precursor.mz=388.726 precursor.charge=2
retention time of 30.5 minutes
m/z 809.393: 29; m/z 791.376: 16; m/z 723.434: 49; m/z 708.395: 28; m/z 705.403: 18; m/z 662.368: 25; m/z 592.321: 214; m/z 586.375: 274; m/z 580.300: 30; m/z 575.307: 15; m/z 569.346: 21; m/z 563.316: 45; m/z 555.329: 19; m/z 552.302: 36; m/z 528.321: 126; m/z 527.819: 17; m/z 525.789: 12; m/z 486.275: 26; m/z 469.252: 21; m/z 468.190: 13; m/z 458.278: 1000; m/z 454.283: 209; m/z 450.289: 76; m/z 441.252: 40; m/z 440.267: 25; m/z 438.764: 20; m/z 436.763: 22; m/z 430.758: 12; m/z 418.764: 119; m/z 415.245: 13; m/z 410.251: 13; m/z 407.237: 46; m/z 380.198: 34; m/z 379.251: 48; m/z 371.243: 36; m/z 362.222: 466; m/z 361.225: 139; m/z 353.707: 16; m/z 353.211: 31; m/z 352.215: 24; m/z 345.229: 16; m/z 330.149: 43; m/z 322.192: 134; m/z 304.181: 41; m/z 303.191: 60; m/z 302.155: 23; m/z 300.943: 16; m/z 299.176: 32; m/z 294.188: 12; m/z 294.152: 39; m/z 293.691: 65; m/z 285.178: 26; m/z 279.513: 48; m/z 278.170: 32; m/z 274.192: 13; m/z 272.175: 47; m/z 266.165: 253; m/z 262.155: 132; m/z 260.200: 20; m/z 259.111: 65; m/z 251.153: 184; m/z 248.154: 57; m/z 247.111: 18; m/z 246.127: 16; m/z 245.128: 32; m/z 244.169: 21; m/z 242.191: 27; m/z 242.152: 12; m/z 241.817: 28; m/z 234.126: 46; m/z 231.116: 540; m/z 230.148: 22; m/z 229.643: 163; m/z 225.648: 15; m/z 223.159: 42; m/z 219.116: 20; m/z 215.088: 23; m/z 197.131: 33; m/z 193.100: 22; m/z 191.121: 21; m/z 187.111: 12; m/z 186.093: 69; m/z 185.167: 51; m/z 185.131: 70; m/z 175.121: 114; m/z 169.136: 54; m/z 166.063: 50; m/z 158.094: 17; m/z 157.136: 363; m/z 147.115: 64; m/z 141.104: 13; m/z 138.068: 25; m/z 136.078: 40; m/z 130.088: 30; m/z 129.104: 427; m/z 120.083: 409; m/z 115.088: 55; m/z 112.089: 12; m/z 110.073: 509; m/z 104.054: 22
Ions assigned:
y1: 147.115
y2: 294.152
y3: 407.237
y5: 592.321
y6: 705.403
b2: 185.131
b3: 242.152
y1-H2O: 129.104
y1-NH3: 130.088
y5-CH4SO: 528.321
a2: 157.136
immonium M: 104.054
Leading candidate: ALGQLM[Oxidation]K
Estimated probability: 0.90
Alternative assignments: -
Theoretical neutral mass: 775.4262 Da | Bond coverage: 6 of 6 | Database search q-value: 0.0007 | From protein: DNA-binding protein (BTBSAS_100025, A0A291BV87) | Organism: Brochothrix thermosphacta | Measured neutral mass: 775.437 Da | Order not shown by the fragments: none

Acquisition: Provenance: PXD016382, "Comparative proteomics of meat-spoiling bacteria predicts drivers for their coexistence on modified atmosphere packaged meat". Recorded for this sample: material: bacterial cells; medium: meat simulation medium; time: exponential growth phase. The peptides come from proteins digested with trypsin. Run on Q Exactive HF-X, fragmented with HCD.